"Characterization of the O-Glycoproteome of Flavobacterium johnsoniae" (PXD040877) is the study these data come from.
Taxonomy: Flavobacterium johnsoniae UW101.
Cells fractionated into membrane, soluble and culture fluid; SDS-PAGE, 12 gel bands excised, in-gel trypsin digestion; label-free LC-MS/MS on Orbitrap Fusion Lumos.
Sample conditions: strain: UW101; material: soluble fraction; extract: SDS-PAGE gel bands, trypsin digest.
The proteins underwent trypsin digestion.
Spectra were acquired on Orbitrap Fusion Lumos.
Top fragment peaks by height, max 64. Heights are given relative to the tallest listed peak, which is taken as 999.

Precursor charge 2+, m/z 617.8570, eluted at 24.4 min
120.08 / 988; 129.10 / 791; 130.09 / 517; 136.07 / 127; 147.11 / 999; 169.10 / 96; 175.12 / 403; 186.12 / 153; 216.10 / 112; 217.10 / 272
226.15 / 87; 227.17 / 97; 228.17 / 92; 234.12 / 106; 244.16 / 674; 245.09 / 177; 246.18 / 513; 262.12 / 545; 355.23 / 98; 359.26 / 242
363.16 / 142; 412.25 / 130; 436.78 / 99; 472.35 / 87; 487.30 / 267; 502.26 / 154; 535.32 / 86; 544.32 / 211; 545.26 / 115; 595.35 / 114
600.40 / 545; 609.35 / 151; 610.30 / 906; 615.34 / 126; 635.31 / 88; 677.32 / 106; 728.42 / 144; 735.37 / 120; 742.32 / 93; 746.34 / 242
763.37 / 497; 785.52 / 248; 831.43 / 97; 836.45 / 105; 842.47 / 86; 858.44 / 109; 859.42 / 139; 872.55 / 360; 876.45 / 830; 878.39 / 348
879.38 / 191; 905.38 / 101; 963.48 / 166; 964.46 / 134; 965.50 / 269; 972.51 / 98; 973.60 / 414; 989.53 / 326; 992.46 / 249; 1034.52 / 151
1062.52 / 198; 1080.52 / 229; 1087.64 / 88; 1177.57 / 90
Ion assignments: 147.11 = y1 +K, 246.18 = y2 +V, 359.26 = y3 +L, 472.35 = y4 +I, 600.40 = y6 +GA, 785.52 = y7 +K(+57.02), 872.55 = y8 +S, 436.78 = y8++, 973.60 = y9 +T, 487.30 = y9++, 1087.64 = y10 +N, 544.32 = y10++, 262.12 = b2 +FN, 363.16 = b3 +T, 635.31 = b5 +SK(+57.02), 763.37 = b7 +GA, 876.45 = b8 +I, 989.53 = b9 +L, 129.10 = y1-H2O, 130.09 = y1-NH3, 228.17 = y2-H2O, 535.32 = y10-H2O++, 245.09 = b2-NH3, 746.34 = b7-NH3, 858.44 = b8-H2O, 859.42 = b8-NH3, 972.51 = b9-NH3, 234.12 = a2, 735.37 = a7, 609.35 = precursor-NH3++, 216.10 = internal-NT, 227.17 = internal-IL, 355.23 = internal-GAIL, 120.08 = Imm-F
Interpretation: FNTSK(+57.02)GAILVK - leaning, 75%; alternatively other - doubtful, 25%
Measured neutral mass: 1233.699 Da